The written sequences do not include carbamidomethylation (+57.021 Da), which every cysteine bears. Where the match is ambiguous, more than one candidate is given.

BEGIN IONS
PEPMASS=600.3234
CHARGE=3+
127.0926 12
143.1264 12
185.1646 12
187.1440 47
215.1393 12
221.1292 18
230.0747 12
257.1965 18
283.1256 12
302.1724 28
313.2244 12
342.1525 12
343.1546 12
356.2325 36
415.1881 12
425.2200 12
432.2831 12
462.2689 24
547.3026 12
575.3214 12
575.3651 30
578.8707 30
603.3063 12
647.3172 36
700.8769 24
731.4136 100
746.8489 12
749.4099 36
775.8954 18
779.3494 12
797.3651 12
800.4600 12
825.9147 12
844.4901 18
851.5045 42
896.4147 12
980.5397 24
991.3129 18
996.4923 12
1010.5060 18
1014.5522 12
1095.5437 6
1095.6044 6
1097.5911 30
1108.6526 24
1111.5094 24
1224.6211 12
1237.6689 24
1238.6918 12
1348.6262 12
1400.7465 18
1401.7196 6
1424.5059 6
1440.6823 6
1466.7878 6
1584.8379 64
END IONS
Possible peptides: {"TISPYEKEYILSSLR": "high"}
PTMs: none
Chemical formula: C82H131N19O26
Matched intensity: 35%
Bonds covered: 9 of 14
Observed mass: 1797.948 Da
Residues whose order the peaks leave open: T1-I2, Y9-I10, S12-R15
What each peak is:
m/z 187.14: a2
m/z 215.14: b2
m/z 302.17: b3
m/z 462.27: y4
m/z 700.88: y11²⁺
m/z 749.41: y12²⁺
m/z 851.50: y7
m/z 980.54: y8
m/z 1108.65: y9
m/z 1224.62: b10
m/z 1237.67: y10
m/z 1400.75: y11
m/z 1584.84: y13

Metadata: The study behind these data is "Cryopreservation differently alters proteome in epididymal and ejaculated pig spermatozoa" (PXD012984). This one is from Sus scrofa domesticus. Sample details: material: spermatozoa. Protein digestion was performed with trypsin. MS used: TripleTOF 5600.